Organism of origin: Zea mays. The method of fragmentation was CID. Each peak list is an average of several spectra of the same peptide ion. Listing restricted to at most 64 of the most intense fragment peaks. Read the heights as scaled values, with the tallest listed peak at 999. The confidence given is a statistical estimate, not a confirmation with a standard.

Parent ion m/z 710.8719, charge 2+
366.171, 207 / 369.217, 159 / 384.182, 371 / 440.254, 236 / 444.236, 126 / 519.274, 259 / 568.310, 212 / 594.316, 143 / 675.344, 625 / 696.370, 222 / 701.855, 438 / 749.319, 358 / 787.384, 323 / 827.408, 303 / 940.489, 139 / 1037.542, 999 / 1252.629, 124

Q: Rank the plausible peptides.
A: APGGTPIMQQPAPR - 0.99

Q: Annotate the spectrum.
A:
1037.54 → y9
675.34 → y13++
701.86 → precursor-H2O++
384.18 → b5
827.41 → y7
519.27 → y9++
440.25 → y4
696.37 → y6
568.31 → y5
366.17 → b5-H2O
594.32 → b7
940.49 → y8
1252.63 → y12